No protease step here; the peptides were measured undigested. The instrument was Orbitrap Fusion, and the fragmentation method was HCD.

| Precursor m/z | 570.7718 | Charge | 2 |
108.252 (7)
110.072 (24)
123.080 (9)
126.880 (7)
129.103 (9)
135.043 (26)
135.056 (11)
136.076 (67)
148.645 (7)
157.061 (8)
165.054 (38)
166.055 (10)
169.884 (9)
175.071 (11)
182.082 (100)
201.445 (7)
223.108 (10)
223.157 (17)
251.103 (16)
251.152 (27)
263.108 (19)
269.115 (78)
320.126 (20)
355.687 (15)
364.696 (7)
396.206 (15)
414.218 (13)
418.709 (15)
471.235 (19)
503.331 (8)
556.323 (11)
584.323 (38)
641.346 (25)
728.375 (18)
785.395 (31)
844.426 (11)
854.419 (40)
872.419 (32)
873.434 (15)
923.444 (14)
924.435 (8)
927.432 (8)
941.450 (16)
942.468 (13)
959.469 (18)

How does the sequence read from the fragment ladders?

From precursor m/z 570.7718 and charge 2+, the neutral mass comes to 1139.529 Da.

The b series goes from the N-terminus, and its starting value is a proton (1.007):
b2 251.152: +250.145 = a gap that may be H + L/I (this step gives no order)
b3 414.218: +163.066 = Y
b4 471.235: +57.017 = G
b5 584.323: +113.088 = L/I
b6 641.346: +57.023 = G
b7 728.375: +87.029 = S
b8 785.395: +57.020 = G
b9 872.419: +87.024 = S
b10 959.469: +87.050 = S
From the final b ion to the whole peptide (MH+ minus water): 163.06 = Y

What the steps support is {250.145}YGLGSGSSY; they leave the rest open. Read L as L or I.

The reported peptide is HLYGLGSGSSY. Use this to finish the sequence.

The gap of 250.145 is HL, calculated 250.143.
The peptide's calculated mass is 1139.525 Da.

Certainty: 0.99
What each peak is: 110.072 imm H, 136.076 imm Y, 157.061 int(SS-18), 175.071 int(SS), 182.082 y1, 223.157 a2, 251.103 y2-18, 251.152 b2, 269.115 y2, 355.687 b7-18(2+), 364.696 b7(2+), 396.206 b3-18, 414.218 b3, 471.235 b4, 556.323 a5, 584.323 b5, 641.346 b6, 728.375 b7, 785.395 b8, 854.419 b9-18, 872.419 b9, 941.450 b10-18, 959.469 b10